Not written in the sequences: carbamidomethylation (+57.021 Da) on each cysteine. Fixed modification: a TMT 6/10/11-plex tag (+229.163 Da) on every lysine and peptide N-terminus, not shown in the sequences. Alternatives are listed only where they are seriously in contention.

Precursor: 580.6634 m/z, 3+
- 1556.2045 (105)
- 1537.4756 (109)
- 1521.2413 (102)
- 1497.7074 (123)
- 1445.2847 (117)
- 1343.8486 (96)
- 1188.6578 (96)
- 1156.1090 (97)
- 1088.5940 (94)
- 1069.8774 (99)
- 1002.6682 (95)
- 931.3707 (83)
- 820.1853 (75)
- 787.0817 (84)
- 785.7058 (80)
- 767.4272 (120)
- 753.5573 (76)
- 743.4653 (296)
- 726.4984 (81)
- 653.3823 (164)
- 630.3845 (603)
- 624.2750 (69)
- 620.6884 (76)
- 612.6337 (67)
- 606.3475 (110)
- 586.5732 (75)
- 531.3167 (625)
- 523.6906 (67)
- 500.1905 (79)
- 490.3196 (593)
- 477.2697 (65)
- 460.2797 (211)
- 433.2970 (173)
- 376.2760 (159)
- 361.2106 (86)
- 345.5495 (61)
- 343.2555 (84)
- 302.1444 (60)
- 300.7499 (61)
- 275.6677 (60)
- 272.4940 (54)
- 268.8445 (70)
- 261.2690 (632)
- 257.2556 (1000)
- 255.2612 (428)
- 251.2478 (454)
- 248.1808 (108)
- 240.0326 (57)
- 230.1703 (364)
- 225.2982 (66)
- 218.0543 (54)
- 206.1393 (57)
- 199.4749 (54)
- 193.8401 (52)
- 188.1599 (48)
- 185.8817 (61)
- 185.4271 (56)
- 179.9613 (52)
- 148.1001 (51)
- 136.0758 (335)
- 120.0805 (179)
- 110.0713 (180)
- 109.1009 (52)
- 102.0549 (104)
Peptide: MVAVLTENYGGK, secure, 99%
Mods: only the fixed ones; Calculated monoisotopic mass: 1738.9693 Da; Matched intensity: 38%; Bond coverage: 10 of 11; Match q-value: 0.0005; Organism: Mytilus galloprovincialis; Observed mass: 1738.968 Da; Order not fixed by the main ion series: T6-E7
Identified fragments: y1 = 376.2760, y2 = 433.2970, y3 = 490.3196, y4 = 653.3823, y5 = 767.4272, b1 = 361.2106, b2 = 460.2797, b3 = 531.3167, b4 = 630.3845, b5 = 743.4653, imm(E) = 102.0549, imm(Y) = 136.0758, intact tag = 230.1703

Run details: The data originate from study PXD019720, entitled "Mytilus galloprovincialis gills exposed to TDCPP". The sample under study is from Mytilus galloprovincialis. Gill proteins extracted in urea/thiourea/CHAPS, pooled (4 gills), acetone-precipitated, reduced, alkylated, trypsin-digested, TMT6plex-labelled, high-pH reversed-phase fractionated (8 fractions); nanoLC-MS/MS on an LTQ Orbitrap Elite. Experimental condition: run type: fraction series; material: gills; mixed conditions: control, solvent control (acetone) and TDCPP 10 µg/L at 7 and 28 days; extract: high pH reversed-phase peptide fraction; fraction: fraction 6. The digesting enzyme was trypsin. Data acquired on LTQ Orbitrap Elite.